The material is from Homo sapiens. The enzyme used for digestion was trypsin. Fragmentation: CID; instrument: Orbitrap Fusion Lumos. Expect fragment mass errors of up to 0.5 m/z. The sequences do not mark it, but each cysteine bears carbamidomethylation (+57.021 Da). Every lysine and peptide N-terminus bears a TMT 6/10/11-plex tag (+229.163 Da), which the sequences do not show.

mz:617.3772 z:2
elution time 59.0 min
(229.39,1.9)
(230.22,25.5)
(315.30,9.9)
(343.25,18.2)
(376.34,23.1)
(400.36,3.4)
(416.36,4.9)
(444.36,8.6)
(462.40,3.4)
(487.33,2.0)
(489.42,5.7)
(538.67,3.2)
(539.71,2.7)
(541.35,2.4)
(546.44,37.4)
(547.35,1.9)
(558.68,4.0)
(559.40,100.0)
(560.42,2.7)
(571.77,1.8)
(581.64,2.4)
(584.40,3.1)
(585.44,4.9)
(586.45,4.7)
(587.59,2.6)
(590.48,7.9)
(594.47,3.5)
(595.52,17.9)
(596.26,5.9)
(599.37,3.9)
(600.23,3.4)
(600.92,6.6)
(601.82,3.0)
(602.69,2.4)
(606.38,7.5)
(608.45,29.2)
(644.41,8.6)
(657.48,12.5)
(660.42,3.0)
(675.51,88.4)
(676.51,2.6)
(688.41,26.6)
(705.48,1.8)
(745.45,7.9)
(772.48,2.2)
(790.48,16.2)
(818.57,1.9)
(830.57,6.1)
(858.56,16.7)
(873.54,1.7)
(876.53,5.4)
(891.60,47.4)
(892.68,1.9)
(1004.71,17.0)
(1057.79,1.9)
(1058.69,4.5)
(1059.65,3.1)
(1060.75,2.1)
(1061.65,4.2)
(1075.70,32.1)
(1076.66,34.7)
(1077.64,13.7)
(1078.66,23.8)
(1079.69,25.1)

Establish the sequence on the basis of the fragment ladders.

A precursor at m/z 617.3772 with charge 2+ means a neutral mass of 1232.740 Da.

Start at 19.018 (water plus a proton) and follow the y series from the C-terminus:
y1 376.34: +357.32 = K(+229.16)
y2 489.42: +113.08 = L/I
y3 546.44: +57.02 = G
y4 675.51: +129.07 = E
y5 790.48: +114.97 = D
y6 891.60: +101.12 = T
Intact peptide (MH+) less the final y ion: 342.15 = L/I with the terminal +229.16

The b ions, taken from the N-terminus, build up from a proton (1.007):
b1 343.25: +342.24 = L/I with the terminal +229.16
b2 444.36: +101.11 = T
b3 559.40: +115.04 = D
b4 688.41: +129.01 = E
b5 745.45: +57.04 = G
b6 858.56: +113.11 = L/I
Subtracting water and the last b ion from MH+: 357.18 = K(+229.16)

The peptide matched here is LTDEGLK; its mass is calculated as 1232.738 Da. The masses do not tell L from I, so that choice is not read from the ladders.

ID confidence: high, 99%
Assignments:
a1 315.30
b1 343.25
y1 376.34
a2 416.36
b2 444.36
y2 489.42
b3-H2O 541.35
y3 546.44
y3 iso1 547.35
b3 559.40
b3 iso1 560.42
prec-H2O++ 608.45
y4-H2O 657.48
a4 660.42
y4 675.51
y4 iso1 676.51
b4 688.41
b5 745.45
y5-H2O 772.48
y5 790.48
a6 830.57
b6 858.56
y6-H2O 873.54
y6 891.60
y6 iso1 892.68